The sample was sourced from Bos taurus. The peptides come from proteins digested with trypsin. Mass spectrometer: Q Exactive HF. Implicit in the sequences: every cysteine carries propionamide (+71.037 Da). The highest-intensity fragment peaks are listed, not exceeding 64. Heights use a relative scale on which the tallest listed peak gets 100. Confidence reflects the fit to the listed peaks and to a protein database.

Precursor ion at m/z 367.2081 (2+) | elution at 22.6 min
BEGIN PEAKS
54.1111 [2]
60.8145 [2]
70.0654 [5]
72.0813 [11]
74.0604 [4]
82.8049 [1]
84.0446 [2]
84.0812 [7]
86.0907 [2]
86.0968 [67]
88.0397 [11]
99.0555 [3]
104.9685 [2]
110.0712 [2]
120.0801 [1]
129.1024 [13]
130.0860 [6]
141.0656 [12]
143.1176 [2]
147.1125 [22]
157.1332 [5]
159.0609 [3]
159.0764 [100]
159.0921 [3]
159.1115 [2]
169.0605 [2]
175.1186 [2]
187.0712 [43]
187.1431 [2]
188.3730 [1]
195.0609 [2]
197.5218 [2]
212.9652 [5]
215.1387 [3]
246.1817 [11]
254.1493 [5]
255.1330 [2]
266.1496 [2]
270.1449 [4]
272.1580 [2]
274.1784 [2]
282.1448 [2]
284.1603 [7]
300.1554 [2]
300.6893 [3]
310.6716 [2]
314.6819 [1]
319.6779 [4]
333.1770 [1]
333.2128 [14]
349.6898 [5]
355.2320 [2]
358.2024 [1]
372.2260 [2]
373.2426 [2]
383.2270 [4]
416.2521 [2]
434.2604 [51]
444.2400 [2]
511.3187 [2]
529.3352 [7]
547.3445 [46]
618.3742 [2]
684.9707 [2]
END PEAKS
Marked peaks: 147.11: y1, 246.18: y2, 333.21: y3, 434.26: y4, 547.34: y5, 274.18: y5^2+, 187.07: b2, 300.16: b3, 129.10: y1-H2O, 130.09: y1-NH3, 416.25: y4-H2O, 529.34: y5-H2O, 300.69: y6-H2O^2+, 169.06: b2-H2O, 282.14: b3-H2O, 88.04: a1, 159.08: a2, 272.16: a3, 358.20: p-H2O^2+, 187.14: int(LT-CO), 215.14: int(LT), 72.08: imm(V), 74.06: imm(T), 84.08: imm(K-NH3), 86.10: imm(L/I)
Putative IDs:
1. DALTSVK (very strong, 99%)
Molecular formula: C31H56N8O12
Precursor error: -0.2 ppm
Bond coverage: 5 of 6
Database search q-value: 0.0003
Taxon: Bos taurus
Neutral mass: 732.402 Da